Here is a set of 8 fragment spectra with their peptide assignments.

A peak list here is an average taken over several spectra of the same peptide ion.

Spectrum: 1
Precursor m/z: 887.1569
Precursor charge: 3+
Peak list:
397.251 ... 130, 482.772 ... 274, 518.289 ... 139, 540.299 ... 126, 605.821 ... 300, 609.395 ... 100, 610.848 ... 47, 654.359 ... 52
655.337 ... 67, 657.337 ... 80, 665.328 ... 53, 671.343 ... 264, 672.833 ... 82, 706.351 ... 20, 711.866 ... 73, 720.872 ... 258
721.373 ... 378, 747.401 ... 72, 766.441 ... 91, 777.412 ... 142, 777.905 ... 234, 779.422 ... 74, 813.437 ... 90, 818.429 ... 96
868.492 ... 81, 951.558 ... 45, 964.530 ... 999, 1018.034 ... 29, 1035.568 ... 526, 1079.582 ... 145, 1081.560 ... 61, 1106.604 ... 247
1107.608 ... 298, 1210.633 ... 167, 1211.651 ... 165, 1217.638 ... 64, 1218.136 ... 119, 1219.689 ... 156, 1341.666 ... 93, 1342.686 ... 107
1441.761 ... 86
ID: IITTSLHIAEMMVIAAPEELVHLK
Probability: 90%
Identified fragments: 397.251 y3 | 482.772 y8++ | 518.289 y9++ | 540.299 b10++ | 605.821 b11++ | 609.395 y5 | 671.343 b12++ | 711.866 b13-H2O++ | 720.872 b13++ | 721.373 b13++ M+1 | 766.441 b7 | 777.412 b14++ | 777.905 b14++ M+1 | 964.530 y8 | 1035.568 y9 | 1079.582 b10 | 1106.604 y10 | 1107.608 y10 M+1 | 1210.633 b11 | 1211.651 b11 M+1 | 1219.689 y11 | 1341.666 b12 | 1342.686 b12 M+1

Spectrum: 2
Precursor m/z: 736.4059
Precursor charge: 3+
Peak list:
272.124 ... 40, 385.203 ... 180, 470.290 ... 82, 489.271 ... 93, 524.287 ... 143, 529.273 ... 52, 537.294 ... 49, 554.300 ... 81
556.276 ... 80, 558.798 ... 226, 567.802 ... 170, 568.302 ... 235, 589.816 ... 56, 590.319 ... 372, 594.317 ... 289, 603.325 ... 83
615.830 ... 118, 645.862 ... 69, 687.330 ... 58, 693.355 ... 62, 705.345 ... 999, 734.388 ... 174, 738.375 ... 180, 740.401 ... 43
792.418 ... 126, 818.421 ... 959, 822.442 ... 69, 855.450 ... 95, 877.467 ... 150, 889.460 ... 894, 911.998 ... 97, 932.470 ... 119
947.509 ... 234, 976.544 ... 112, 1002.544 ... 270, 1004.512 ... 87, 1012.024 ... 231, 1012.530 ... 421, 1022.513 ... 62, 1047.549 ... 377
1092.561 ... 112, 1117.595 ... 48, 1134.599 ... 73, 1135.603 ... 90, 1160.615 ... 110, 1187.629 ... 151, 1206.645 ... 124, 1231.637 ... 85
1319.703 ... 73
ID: IAEAIIEHVASALALDTNTVR
Probability: 99%
Identified fragments: 272.124 int AEA | 385.203 b4 | 489.271 y4 | 524.287 b10++ | 537.294 y10++ | 558.798 b11-H2O++ | 567.802 b11++ | 568.302 b11++ M+1 | 590.319 y5 | 594.317 b12-H2O++ | 603.325 b12++ | 687.330 y6-H2O | 705.345 y6 | 734.388 y14++ | 740.401 b7 | 818.421 y7 | 855.450 y16++ | 877.467 b8 | 889.460 y8 | 911.998 y17++ | 947.509 y18++ | 976.544 b9 | 1002.544 y9 | 1012.024 y19++ | 1012.530 y19++ M+1 | 1134.599 b11 | 1135.603 b11 M+1 | 1160.615 y11 | 1187.629 b12-H2O | 1231.637 y12

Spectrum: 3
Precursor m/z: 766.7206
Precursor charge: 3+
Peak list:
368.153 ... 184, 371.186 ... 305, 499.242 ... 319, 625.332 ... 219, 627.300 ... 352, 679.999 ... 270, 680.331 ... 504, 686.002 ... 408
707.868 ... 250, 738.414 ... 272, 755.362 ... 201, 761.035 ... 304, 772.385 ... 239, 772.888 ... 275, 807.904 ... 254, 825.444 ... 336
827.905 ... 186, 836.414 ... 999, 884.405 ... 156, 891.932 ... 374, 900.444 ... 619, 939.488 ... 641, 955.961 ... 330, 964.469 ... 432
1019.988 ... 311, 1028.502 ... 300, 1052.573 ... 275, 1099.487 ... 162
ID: LEQQQGAETNFLNSLNHVQK
Probability: 99%
Identified fragments: 371.186 b3 | 499.242 b4 | 625.332 y5 | 627.300 b5 | 686.002 y18+++ | 707.868 y12++ | 738.414 y6 | 755.362 b7 | 761.035 parent-NH3+++ | 772.385 y13++ | 772.888 y13++ M+1 | 807.904 y14++ | 825.444 y7 | 827.905 y15-NH3++ | 836.414 y15++ | 884.405 b8 | 891.932 y16-NH3++ | 900.444 y16++ | 939.488 y8 | 955.961 y17-NH3++ | 964.469 y17++ | 1019.988 y18-NH3++ | 1028.502 y18++ | 1052.573 y9 | 1099.487 b10

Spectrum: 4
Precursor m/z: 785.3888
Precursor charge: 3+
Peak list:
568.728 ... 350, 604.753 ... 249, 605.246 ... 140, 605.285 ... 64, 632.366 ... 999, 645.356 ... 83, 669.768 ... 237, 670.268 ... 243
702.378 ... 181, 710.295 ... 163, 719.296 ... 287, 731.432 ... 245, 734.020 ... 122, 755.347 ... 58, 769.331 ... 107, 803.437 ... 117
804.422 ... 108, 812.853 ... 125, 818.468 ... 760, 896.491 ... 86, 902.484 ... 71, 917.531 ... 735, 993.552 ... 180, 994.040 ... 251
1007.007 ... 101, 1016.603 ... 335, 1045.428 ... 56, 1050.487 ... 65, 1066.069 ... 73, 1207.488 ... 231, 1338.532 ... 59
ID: KEEFADQGC(cam)AAMVVSVPFIQK
Probability: 90%
Identified fragments: 568.728 b10++ | 605.285 b5 | 632.366 y5 | 645.356 y12++ | 669.768 b12++ | 670.268 b12++ M+1 | 710.295 b13-H2O++ | 719.296 b13++ | 731.432 y6 | 818.468 y7 | 917.531 y8 | 1016.603 y9 | 1207.488 b11 | 1338.532 b12

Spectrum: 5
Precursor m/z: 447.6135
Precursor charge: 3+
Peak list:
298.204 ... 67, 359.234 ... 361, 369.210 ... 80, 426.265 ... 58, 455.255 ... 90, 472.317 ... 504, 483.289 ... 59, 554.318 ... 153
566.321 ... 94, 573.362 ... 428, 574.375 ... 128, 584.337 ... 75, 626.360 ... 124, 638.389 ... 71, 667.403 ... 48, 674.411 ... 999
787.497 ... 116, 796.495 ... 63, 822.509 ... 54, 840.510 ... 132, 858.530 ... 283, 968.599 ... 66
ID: IAAVQALTTIAIR
Probability: 99%
Identified fragments: 298.204 int IAI | 359.234 y3 | 472.317 y4 | 483.289 b5 | 554.318 b6 | 573.362 y5 | 574.375 y5 M+1 | 667.403 b7 | 674.411 y6 | 787.497 y7 | 840.510 y8-H2O | 858.530 y8

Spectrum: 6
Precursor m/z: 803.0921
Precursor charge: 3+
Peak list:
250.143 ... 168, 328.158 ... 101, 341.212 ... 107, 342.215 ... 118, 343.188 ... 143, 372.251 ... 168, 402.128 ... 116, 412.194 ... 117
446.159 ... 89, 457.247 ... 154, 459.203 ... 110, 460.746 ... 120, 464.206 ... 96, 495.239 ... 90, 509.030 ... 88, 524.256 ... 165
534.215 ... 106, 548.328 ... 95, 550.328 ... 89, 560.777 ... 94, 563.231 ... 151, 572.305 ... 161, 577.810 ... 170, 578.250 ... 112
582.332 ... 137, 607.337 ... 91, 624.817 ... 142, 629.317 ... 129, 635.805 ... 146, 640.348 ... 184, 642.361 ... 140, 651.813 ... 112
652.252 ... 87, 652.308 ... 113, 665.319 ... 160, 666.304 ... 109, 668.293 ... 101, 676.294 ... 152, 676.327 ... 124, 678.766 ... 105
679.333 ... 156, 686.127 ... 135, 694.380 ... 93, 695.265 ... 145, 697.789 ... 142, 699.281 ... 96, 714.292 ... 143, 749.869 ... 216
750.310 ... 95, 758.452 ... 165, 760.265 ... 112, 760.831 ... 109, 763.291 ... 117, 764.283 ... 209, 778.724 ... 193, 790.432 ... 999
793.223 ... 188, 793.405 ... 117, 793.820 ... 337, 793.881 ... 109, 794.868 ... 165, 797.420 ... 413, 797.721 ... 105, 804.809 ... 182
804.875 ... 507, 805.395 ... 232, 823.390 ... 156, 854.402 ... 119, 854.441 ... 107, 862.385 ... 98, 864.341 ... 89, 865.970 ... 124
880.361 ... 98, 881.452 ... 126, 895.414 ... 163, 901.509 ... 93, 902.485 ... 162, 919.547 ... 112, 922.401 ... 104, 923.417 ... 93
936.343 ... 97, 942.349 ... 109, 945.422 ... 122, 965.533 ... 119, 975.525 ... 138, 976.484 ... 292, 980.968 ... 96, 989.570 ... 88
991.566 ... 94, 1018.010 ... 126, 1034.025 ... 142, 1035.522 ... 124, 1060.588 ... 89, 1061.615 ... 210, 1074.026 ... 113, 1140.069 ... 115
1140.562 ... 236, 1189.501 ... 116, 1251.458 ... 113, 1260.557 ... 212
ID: KSQDFAAEVAAQTAAKPPPSAPPK
Probability: 90%
Identified fragments: 250.143 y5++ | 341.212 y3 | 459.203 b4 | 524.256 b10++ | 572.305 y12-H2O++ | 665.319 b13-H2O++ | 790.432 y8 | 797.420 parent-NH3+++ | 865.970 y18++ | 901.509 y19++ | 976.484 b9 | 989.570 y10 | 1034.025 b21++ | 1060.588 y11 | 1074.026 b22-NH3++ | 1140.069 y23++ | 1140.562 y23++ M+1

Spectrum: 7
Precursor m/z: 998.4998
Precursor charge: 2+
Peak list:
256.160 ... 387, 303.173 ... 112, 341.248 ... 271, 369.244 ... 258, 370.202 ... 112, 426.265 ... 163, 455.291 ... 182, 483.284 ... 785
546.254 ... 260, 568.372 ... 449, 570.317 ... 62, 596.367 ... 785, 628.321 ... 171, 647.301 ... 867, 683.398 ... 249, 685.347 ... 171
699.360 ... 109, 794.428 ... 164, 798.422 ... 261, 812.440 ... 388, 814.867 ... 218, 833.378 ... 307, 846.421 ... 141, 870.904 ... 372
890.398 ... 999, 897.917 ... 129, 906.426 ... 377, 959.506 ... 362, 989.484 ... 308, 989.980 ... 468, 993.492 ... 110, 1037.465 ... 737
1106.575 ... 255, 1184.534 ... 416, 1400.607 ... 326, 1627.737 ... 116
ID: LAAIGGISEFFGWTDQQR
Probability: 99%
Identified fragments: 256.160 b3 | 303.173 y2 | 341.248 a4 | 369.244 b4 | 426.265 b5 | 455.291 a6 | 483.284 b6 | 546.254 y4 | 568.372 a7 | 596.367 b7 | 647.301 y5 | 683.398 b8 | 794.428 b9-H2O | 812.440 b9 | 833.378 y6 | 870.904 y15++ | 890.398 y7 | 897.917 y16-NH3++ | 906.426 y16++ | 959.506 b10 | 989.484 parent-H2O++ | 989.980 parent-NH3++ | 1037.465 y8 | 1106.575 b11 | 1184.534 y9 | 1400.607 y11 | 1627.737 y14

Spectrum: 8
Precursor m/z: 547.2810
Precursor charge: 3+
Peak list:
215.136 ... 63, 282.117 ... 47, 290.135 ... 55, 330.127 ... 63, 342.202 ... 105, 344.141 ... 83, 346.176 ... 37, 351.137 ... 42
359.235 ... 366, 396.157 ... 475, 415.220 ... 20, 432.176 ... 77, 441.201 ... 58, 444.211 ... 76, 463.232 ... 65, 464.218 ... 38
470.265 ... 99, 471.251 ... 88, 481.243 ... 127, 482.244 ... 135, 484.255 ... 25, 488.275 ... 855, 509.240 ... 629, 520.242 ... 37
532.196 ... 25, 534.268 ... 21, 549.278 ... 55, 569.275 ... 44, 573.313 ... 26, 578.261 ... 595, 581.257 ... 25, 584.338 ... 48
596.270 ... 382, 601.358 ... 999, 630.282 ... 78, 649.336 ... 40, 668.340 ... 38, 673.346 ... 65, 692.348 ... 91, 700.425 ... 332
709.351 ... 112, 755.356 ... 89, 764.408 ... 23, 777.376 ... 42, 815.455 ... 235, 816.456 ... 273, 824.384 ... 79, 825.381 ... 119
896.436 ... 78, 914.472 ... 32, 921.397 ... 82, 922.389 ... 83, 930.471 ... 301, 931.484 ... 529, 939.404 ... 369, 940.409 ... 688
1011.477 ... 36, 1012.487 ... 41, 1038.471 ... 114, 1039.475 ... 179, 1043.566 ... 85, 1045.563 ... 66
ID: HSGN(deam)ISLDDVIEIAR
Probability: 99%
Identified fragments: 282.117 b3 | 290.135 b6-H2O++ | 330.127 int DDV | 342.202 y3-NH3 | 344.141 int LDD | 359.235 y3 | 470.265 y4-H2O | 471.251 y4-NH3 | 488.275 y4 | 520.242 b10++ | 584.338 y5-NH3 | 601.358 y5 | 692.348 b7-H2O | 700.425 y6 | 815.455 y7 | 825.381 b8 | 922.389 b9-H2O | 930.471 y8 | 940.409 b9 | 1011.477 a10 | 1012.487 a10 M+1 | 1039.475 b10 | 1043.566 y9

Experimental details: In terms of species, the sample is from Zea mays. The fragmentation method was CID.